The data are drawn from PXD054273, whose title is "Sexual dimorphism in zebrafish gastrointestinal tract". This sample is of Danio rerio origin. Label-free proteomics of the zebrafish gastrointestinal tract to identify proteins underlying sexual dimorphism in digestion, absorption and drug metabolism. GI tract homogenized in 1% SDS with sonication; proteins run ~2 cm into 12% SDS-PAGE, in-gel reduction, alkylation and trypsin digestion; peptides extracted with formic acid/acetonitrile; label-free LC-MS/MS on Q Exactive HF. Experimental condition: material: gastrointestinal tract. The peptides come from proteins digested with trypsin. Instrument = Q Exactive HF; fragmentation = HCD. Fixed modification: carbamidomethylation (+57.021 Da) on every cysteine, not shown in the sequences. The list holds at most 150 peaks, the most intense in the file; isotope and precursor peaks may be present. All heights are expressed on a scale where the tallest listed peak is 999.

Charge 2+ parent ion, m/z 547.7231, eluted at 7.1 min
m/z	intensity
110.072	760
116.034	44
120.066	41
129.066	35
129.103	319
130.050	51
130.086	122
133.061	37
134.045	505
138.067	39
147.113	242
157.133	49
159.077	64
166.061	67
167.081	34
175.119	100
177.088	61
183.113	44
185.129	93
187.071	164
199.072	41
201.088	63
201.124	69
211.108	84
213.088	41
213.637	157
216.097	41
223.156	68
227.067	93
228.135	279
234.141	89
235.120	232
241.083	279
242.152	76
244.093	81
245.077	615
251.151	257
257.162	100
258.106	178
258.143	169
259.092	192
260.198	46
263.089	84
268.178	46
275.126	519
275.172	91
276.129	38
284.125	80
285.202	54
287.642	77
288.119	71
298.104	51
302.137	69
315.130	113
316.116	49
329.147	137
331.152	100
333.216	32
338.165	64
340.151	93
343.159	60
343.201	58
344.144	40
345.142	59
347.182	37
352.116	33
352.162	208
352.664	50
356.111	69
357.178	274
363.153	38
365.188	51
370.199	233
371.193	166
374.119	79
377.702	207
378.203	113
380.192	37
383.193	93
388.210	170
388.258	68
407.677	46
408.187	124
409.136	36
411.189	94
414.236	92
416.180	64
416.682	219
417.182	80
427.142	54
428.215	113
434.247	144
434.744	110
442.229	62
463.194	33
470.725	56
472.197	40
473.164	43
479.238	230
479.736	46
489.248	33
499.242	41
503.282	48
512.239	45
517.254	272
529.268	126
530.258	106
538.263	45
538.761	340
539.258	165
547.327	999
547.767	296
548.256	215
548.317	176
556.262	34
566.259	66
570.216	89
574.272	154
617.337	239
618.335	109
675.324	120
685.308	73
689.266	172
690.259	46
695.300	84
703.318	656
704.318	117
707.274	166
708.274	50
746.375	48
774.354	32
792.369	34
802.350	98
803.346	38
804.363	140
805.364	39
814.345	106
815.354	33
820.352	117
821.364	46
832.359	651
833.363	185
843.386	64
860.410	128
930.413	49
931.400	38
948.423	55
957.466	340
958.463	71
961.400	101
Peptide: HHLEGEEED
Confidence: 99%
Modified residues: none
Elemental formula: C44H63N13O20
Precursor error: +0.4 ppm
Backbone bonds with an ion: 7 of 8
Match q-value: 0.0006
From protein: Calcium-transporting ATPase (atp2a3, A0A2R8QJH4)
Position in protein: 987-995
Taxon: Danio rerio
Observed mass: 1093.432 Da
Order taken from the database: none
Peak annotations: y1 (134.045), y2 (263.089), b2 (275.126), b3 (388.210), b4 (517.254), b5 (574.272), b5^2 (287.642), b6 (703.318), b6^2 (352.162), b7 (832.359), b7^2 (416.682), b8 (961.400), y1-18 (116.034), y2-18 (245.077), y3-18 (374.119), b3-18 (370.199), b4-18 (499.242), b5-18 (556.262), b6-18 (685.308), b6-18^2 (343.159), b7-18 (814.345), b7-18^2 (407.677), b8-18^2 (472.197), a6 (675.324), a7 (804.363), internal EGE-18 (298.104), internal EGE (316.116), internal HLE (380.192), Imm-H (110.072), b2 M+1 (276.129), b6^2 M+1 (352.664), b7^2 M+1 (417.182), b6 M+1 (704.318), a7 M+1 (805.364), b7-18 M+1 (815.354), b7 M+1 (833.363)